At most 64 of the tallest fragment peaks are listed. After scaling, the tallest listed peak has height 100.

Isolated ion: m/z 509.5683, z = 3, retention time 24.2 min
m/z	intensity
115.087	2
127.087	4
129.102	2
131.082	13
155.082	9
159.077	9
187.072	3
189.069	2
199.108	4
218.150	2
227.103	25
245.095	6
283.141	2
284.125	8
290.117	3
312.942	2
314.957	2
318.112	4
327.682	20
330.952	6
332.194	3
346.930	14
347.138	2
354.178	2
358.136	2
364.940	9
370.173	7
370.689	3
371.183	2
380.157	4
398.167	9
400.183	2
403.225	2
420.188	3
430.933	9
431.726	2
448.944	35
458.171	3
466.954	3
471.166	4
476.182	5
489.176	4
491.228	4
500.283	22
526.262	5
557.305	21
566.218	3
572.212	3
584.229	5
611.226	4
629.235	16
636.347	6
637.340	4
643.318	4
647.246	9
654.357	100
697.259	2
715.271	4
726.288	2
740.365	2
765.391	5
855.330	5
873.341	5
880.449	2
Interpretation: SAMGEGGGPEPGPANAK (99%)
Mods: none
Elemental formula: C62H99N19O24S
Calculated monoisotopic mass: 1525.6831 Da
Matched intensity: 65%
Bonds covered: 10 of 16
Precursor neutral mass: 1525.683 Da
Order not shown by the fragments: S1-A2, P9-E10, P13-A14, A16-K17
What each peak is: y7 654.357 | int(PE) 227.103 | y5 500.283 | y6 557.305 | y7++ 327.682 | b8-H2O 629.235 | a2 131.082 | b2 159.077 | b8 647.246 | int(GP) 155.082 | int(GPE) 284.125 | b10-H2O 855.330 | y8-H2O 765.391 | b10 873.341 | y12++ 526.262 | b5 476.182 | int(PE-CO) 199.108 | int(GP-CO) 127.087 | int(MGE) 318.112 | y3 332.194 | b5-H2O 458.171 | int(GE) 187.072 | b3 290.117 | b7-H2O 572.212 | int(PANA) 354.178 | y9-H2O++ 431.726 | y1-H2O 129.102 | b9-H2O 726.288 | y9 880.449 | int(MG) 189.069 | int(PAN) 283.141 | y2 218.150 | b4 347.138

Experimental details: Organism: Homo sapiens. Enzymatic digestion was performed using trypsin. Spectra were acquired by HCD fragmentation.